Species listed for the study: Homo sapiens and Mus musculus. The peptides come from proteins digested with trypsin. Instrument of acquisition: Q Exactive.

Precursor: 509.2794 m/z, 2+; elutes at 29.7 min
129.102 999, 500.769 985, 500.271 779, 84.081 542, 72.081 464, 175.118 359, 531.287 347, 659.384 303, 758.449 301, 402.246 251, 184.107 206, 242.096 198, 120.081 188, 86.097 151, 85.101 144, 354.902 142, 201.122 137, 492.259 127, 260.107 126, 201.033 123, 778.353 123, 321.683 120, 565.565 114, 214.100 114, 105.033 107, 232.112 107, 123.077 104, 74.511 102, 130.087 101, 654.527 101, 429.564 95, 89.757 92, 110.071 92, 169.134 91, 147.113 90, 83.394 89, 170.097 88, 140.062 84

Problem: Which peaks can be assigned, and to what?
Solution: y1 +R 175.118, y4 +GGI 402.246, y5 +E 531.287, y6 +K 659.384, y7 +V 758.449, b2 +QM 260.107, y6-NH3++ 321.683, b2-H2O 242.096, a2 232.112, precursor-H2O++ 500.271, precursor-NH3++ 500.769, immonium V 72.081, immonium K-NH3 84.081, immonium L/I 86.097

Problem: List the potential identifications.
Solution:
#1 QMVKEGGIR, probability 0.99